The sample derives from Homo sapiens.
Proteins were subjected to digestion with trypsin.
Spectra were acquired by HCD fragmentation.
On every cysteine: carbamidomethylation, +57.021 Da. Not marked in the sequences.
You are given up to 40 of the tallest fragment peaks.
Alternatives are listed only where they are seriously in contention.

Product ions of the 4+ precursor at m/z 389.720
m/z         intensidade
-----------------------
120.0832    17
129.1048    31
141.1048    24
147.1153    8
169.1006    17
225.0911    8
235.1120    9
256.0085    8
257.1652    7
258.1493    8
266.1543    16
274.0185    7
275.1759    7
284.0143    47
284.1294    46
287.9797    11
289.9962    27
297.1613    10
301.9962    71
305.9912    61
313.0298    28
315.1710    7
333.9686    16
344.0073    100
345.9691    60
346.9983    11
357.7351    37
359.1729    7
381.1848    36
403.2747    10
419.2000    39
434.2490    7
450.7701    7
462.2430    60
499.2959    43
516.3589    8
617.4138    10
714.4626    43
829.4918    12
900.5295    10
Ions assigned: y(1) = 147.12, y(2) = 275.18, y(3) = 403.27, y(4) = 516.36, y(5) = 617.41, y(6) = 714.46, y(6)++ = 357.74, y(7) = 829.49, y(8) = 900.53, y(8)++ = 450.77, y(9)++ = 499.30, b(3) = 315.17, b(4) = 462.24, y(1)-H2O = 129.10, y(2)-H2O = 257.17, y(2)-NH3 = 258.15, b(3)-H2O = 297.16, a(4) = 434.25, int. PPA = 266.15, int. PAD = 284.13, int. PPAD = 381.18, imm F = 120.08
Top hit: AKDFPPADPTIKQK
Certainty: 0.99
Competing matches: none found
Formula: C71H114N18O21 | Calculated mass: 1554.8406 Da | From protein: Glutathione S-transferase theta-1 (GSTT1, P30711) | Protein's organism: Homo sapiens | Measured neutral mass: 1554.851 Da